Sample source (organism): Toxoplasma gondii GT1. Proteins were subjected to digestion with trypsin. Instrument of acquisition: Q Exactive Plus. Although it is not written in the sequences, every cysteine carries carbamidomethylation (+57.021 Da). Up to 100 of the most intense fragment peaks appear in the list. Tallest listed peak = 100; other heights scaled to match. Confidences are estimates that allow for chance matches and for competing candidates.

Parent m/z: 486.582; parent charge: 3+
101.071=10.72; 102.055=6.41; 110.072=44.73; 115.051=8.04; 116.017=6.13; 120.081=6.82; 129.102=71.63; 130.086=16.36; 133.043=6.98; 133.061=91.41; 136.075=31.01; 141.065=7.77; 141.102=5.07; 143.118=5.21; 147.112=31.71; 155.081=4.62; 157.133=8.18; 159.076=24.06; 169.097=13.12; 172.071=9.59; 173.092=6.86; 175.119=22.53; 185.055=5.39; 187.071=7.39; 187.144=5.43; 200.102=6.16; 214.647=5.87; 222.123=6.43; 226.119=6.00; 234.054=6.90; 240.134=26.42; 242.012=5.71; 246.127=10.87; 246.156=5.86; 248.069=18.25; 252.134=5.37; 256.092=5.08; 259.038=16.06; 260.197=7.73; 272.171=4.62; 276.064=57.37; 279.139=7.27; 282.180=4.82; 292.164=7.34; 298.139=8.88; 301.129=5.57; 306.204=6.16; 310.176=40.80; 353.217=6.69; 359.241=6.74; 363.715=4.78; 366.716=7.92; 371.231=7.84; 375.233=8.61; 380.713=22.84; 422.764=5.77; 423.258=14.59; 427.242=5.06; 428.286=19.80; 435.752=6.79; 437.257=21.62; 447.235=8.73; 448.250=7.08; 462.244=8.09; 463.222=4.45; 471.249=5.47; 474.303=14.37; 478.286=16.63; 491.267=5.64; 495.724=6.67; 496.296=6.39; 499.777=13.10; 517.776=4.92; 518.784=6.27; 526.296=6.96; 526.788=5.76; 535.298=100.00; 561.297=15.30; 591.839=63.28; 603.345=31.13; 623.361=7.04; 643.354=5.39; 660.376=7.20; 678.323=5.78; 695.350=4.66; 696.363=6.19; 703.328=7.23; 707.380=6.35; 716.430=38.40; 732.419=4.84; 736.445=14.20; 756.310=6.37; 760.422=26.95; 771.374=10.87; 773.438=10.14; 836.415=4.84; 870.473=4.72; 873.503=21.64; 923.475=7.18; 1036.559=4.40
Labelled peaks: y9(2+) (535.298), y1-H2O (129.102), y10(2+) (591.839), b2 (276.064), imm. H (110.072), y2 (310.176), y1 (147.112), imm. Y (136.075), a2 (248.069), y1-NH3 (130.086), y8(2+) (499.777), imm. Q (101.071), y3 (447.235), y2-H2O (292.164), imm. C(cam) (133.043), y7(2+) (435.752), y9-NH3(2+) (526.788), y8-NH3(2+) (491.267), y5 (643.354), internal-AQAR (427.242)
Likeliest peptide: DCIAQARPVHYK
Certainty: secure, 99%
Modifications: only the fixed ones
Chemical formula: C63H100N20O18S
Calculated monoisotopic mass: 1456.7245 Da
Intensity explained: 39%
Backbone bonds with an ion: 8 of 11
Organism: Toxoplasma gondii